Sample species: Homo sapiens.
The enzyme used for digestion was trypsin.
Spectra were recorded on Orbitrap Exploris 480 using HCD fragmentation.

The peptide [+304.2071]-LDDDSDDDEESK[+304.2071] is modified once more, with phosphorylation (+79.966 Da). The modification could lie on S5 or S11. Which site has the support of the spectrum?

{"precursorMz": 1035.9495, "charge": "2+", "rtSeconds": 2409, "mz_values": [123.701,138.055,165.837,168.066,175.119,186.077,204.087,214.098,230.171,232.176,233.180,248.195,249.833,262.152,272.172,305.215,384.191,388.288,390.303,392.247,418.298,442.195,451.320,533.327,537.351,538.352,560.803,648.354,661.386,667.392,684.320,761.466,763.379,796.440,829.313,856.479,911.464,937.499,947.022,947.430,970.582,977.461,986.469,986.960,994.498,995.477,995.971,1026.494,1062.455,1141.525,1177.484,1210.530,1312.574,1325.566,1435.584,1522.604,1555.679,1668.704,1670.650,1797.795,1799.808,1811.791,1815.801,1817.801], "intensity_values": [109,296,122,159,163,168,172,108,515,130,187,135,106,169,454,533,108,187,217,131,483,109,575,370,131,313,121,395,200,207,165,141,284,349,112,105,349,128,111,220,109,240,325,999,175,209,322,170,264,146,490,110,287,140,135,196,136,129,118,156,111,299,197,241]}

The location is S5: [+304.2071]-LDDDS[+79.9663]DDDEESK[+304.2071]. Putting the modification on S5 matches y2 at 538.352, y4 at 796.440 and y5 at 911.464; putting it on S11 does not.

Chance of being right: 99%
Fragment matches:
m/z 451.320: y1
m/z 538.352: y2
m/z 667.392: y3
m/z 796.440: y4
m/z 911.464: y5
m/z 1026.494: y6
m/z 1141.525: y7
m/z 418.298: b1
m/z 533.327: b2
m/z 648.354: b3
m/z 763.379: b4
m/z 1210.530: y8-H3PO4
m/z 1325.566: y9-H3PO4
m/z 947.430: b6-H3PO4
m/z 1062.455: b7-H3PO4
m/z 1177.484: b8-H3PO4
m/z 1522.604: b11-H3PO4
m/z 390.303: a1
m/z 986.960: p-H3PO4++
m/z 305.215: tag ion